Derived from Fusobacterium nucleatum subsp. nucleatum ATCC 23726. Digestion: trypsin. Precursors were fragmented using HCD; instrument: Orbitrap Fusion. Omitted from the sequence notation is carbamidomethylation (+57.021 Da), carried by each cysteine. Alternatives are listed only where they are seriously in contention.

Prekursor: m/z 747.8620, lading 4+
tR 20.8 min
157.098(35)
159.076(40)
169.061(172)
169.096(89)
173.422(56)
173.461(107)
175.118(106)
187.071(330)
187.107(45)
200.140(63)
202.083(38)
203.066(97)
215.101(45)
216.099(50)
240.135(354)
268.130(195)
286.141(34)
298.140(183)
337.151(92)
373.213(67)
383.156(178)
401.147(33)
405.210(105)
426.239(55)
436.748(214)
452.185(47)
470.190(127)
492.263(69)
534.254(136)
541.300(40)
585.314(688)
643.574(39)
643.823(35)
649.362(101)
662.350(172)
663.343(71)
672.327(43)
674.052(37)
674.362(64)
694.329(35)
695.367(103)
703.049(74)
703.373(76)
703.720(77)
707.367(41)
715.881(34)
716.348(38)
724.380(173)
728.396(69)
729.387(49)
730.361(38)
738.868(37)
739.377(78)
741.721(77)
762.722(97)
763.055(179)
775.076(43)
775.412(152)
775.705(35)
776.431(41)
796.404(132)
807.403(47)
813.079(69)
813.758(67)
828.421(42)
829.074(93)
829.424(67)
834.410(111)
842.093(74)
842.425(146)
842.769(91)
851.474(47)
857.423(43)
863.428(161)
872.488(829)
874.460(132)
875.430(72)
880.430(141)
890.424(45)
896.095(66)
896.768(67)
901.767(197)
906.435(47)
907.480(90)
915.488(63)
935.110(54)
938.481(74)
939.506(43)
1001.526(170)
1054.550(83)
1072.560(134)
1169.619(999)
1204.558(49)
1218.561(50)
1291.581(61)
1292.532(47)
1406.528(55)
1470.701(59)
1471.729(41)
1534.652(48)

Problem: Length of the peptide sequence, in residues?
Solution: Peptide length = 27 residues.

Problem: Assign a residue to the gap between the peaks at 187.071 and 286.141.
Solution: Peak-to-peak difference 99.070; matches valine (V), residue mass 99.068.

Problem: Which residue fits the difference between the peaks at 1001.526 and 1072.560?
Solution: gap=71.034; residue=alanine (A); residue mass=71.037

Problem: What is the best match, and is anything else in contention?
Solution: {"EGVDSNTDSPIRM(ox)DSAKPAEPLKETER": "confident"}

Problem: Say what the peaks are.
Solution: internal-GV at 157.098, a2 at 159.076, b2-H2O at 169.061, internal-PA at 169.096, y1 at 175.118, b2 at 187.071, internal-AK at 200.140, internal-SN at 202.083, internal-DS at 203.066, internal-NT at 216.099, b3-H2O at 268.130, b3 at 286.141, internal-PAE at 298.140, b4-H2O at 383.156, y3 at 405.210, internal-KPAE at 426.239, y7^2 at 436.748, b5-H2O at 470.190, y8-H2O^2 at 492.263, y4 at 534.254, y10^2 at 585.314, y11^2 at 649.362, y5 at 662.350, y18^3 at 695.367, y19^3 at 724.380, y13^2 at 728.396, y20^3 at 762.722, y20^3 isotope at 763.055, y21^3 at 796.404, y22^3 at 834.410, y23^3 at 863.428, y7 at 872.488, y24^3 at 901.767, y8 at 1001.526, y9-H2O at 1054.550, y9 at 1072.560, y10 at 1169.619